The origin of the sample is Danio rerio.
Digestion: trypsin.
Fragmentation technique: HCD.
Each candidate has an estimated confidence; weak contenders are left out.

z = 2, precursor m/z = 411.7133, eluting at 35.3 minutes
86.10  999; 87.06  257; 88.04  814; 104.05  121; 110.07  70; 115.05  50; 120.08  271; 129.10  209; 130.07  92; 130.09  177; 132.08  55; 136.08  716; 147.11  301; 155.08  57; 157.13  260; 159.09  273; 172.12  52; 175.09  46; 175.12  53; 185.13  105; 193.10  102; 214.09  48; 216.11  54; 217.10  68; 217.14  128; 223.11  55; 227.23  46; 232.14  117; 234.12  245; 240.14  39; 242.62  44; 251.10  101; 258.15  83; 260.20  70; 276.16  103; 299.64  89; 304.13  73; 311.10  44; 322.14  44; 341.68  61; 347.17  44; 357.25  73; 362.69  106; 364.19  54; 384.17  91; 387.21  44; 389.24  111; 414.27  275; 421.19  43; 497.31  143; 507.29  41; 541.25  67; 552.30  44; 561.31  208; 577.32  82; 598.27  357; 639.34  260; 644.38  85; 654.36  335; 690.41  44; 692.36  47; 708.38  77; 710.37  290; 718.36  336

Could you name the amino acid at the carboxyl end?
Residue: lysine (K).

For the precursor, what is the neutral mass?
The neutral mass is 821.412 Da, from (m/z − 1.00728) × 2.

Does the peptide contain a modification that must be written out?
Yes. To report: oxidation on M3.

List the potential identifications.
NFM[Oxidation]GPLK
ID confidence: 99%
Alternative assignments: none found

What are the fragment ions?
Imm-L/I: 86.10
a1: 87.06
Imm-M: 104.05
Imm-F: 120.08
y1-18: 129.10
y1-17: 130.09
y1: 147.11
a2: 234.12
y2: 260.20
y3: 357.25
y4: 414.27
y5-64: 497.31
y5: 561.31
y6-64: 644.38
y6: 708.38

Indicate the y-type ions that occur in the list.
y1, y2, y3, y4, y5 and y6.

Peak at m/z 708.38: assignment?
Ion: y6. m/z: 708.38. Corresponds to the last 6 residues (FMGPLK), charge 1+.